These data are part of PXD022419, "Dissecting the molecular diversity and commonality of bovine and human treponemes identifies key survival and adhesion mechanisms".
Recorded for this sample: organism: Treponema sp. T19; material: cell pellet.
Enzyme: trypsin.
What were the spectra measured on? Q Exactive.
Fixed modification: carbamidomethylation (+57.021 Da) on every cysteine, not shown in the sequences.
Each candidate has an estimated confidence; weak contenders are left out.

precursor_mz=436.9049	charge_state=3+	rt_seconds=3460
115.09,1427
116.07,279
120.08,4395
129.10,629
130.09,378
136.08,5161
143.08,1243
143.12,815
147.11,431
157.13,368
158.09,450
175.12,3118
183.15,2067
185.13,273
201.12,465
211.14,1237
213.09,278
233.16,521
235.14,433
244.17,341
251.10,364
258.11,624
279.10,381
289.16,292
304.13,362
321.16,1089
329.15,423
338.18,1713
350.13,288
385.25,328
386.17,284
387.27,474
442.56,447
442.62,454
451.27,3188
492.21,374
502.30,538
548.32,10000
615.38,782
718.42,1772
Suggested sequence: AAADYVGLPLYR, 99%
Chemical formula: C61H93N15O17; Calculated monoisotopic mass: 1307.6874 Da; Precursor mass error: +4.2 ppm; From protein: Enolase (eno, A0AA87NK67); Location: 121-132; Observed mass: 1307.693 Da
Explained peaks:
115.09: a2+
136.08: imm Y
143.08: b2+
158.09: y1-NH3+
175.12: y1+
183.15: LP-CO internal
211.14: LP internal
251.10: DY-CO internal
258.11: AAD internal
279.10: DY internal
321.16: y2-NH3+
329.15: b4+
338.18: y2+
350.13: ADY internal
451.27: y3+
492.21: b5+
548.32: y4+
718.42: y6+